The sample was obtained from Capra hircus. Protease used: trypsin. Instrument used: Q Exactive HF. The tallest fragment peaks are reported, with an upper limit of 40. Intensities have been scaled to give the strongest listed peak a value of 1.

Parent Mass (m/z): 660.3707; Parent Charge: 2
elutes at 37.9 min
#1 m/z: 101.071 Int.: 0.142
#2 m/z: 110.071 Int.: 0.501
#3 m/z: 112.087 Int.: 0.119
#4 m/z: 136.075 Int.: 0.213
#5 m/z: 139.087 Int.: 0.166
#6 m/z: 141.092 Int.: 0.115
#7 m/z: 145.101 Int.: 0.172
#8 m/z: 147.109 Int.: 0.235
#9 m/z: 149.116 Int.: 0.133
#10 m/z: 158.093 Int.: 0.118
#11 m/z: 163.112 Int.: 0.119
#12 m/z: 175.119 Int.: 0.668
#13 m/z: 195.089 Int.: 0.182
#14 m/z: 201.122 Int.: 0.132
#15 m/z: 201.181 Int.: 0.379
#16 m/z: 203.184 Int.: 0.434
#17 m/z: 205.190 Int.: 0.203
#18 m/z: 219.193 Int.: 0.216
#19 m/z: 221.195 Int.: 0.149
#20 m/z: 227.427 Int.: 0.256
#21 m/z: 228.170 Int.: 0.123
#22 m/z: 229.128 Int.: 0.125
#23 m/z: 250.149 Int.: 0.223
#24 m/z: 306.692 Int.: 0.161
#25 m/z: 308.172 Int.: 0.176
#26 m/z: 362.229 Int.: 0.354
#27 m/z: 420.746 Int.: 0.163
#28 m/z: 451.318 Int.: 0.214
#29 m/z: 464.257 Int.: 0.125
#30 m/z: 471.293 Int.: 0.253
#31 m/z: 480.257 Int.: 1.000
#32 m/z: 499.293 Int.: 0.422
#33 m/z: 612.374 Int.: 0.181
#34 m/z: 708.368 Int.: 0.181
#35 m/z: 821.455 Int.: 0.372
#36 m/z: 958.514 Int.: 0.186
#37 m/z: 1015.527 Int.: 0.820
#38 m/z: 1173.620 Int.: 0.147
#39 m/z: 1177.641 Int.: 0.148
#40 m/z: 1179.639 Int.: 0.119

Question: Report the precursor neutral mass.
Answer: 1318.727 Da, found by subtracting 1.00728 from the m/z and multiplying the difference by 2.

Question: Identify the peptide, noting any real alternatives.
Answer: {"[iTRAQ8plex]-GHLLDSFAR": "very strong"}

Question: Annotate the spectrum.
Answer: 480.257 [y4+]; 175.119 [y1+]; 110.071 [Imm-H]; 499.293 [b2+]; 821.455 [y7+]; 362.229 [b1+]; 471.293 [a2+]; 958.514 [y8+]; 612.374 [b3+]; 708.368 [y6+]; 420.746 [b5++]; 464.257 [b6++]; 229.128 [y2-NH3+]; 112.087 [Imm-R-NH3]; 158.093 [y1-NH3+]

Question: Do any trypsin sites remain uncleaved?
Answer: No site was missed.

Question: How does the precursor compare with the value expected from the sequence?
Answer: m/z (calc) = 660.3723; error = -2.4 ppm.